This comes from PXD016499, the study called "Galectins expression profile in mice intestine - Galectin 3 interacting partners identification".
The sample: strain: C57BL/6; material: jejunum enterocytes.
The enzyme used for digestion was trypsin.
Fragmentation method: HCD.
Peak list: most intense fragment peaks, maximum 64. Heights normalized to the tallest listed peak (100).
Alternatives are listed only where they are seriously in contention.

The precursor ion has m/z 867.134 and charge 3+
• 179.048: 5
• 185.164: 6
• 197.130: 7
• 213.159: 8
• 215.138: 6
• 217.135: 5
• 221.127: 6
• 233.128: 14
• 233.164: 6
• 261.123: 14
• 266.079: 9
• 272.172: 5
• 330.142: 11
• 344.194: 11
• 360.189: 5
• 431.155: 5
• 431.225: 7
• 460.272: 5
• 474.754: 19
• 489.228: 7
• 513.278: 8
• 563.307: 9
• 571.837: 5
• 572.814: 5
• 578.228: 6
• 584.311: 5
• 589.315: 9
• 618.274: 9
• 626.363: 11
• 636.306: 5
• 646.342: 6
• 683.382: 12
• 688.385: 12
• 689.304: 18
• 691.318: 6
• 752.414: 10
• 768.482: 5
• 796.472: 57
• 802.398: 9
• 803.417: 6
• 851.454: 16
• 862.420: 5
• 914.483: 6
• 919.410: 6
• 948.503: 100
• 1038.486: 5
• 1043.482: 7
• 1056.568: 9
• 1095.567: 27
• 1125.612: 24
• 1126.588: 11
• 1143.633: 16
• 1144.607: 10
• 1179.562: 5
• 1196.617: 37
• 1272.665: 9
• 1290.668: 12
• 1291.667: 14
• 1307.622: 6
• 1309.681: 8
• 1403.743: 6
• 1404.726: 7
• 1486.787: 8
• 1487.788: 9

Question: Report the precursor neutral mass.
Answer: 2598.380 Da = 3 × (m/z − 1.00728).

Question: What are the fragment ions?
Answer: 460.272 = y4, 589.315 = y5, 688.385 = y6, 851.454 = y7, 948.503 = y8, 474.754 = y8 2+, 1095.567 = y9, 1196.617 = y10, 1309.681 = y11, 213.159 = b2, 513.278 = b4, 626.363 = b5, 683.382 = b6, 796.472 = b7, 1056.568 = b9, 1143.633 = b10, 1290.668 = b11, 646.342 = y11-H2O 2+, 1125.612 = b10-H2O, 563.307 = b10-H2O 2+, 1272.665 = b11-H2O, 1486.787 = b13-H2O, 185.164 = a2, 197.130 = internal LT-H2O, 215.138 = internal LT, 233.128 = internal PY-CO, 261.123 = internal PY, 360.189 = internal PYV, 431.225 = internal GLPY, 618.274 = internal PYVEE, 1291.667 = b11 M+1, 1487.788 = b13-H2O M+1

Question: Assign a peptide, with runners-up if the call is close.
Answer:
* LVYHLGLPYSFLTFPYVEEAIK	0.99

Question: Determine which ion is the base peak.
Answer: The identity of the m/z 948.503 peak is y8: the last 8 residues (PYVEEAIK), charge 1+.

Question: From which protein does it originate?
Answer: Selenoprotein P (Selenop, P70274), residues 143 to 164.